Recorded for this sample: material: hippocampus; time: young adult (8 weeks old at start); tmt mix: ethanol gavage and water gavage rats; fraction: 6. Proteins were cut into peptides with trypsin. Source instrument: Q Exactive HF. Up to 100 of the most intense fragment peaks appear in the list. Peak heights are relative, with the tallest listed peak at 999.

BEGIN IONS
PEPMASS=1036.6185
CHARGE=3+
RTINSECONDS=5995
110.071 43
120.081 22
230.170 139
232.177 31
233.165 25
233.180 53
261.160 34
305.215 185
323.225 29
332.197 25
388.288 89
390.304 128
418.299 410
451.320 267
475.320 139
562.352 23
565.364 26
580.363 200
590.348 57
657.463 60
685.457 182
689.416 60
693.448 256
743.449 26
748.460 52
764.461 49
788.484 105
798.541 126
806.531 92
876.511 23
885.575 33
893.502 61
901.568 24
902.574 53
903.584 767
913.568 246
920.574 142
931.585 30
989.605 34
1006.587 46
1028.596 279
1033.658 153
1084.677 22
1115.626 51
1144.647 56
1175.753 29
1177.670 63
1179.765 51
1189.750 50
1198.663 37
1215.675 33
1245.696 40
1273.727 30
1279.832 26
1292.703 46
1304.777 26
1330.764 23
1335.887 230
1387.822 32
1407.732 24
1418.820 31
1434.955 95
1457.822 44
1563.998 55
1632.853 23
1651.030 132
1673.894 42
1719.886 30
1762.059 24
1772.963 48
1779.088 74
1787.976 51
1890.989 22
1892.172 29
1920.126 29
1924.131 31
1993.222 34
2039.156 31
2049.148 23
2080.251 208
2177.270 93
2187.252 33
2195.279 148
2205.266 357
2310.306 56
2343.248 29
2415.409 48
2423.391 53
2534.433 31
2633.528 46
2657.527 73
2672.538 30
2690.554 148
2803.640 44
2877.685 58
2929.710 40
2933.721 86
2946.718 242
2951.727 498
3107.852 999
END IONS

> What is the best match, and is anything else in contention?
[+304.2071]-IGPILDN[+0.9840]STLQSEVK[+304.2071]PILEK[+304.2071]
Probability correct: 99%

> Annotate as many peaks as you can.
{"intact tag": 305.215, "a1": 390.304, "b1": 418.299, "y1": 451.320, "b2": 475.320, "y2-H2O": 562.352, "y2": 580.363, "a4": 657.463, "b4": 685.457, "y3": 693.448, "b5": 798.541, "y4": 806.531, "y5-H2O": 885.575, "y5": 903.584, "b6": 913.568, "b7": 1028.596, "b8": 1115.626, "b9-H2O": 1198.663, "y6": 1335.887, "y7": 1434.955, "b11": 1457.822, "y8": 1563.998, "y9": 1651.030, "b13": 1673.894, "y10-NH3": 1762.059, "b14": 1772.963, "y10": 1779.088, "y11": 1892.172, "y12": 1993.222, "y13": 2080.251, "y14-H2O": 2177.270, "b15-H2O": 2187.252, "y14": 2195.279, "b15": 2205.266, "y15": 2310.306, "b17": 2415.409, "y16": 2423.391, "y18": 2633.528, "b19": 2657.527, "y19-H2O": 2672.538, "y19": 2690.554, "parent": 3107.852}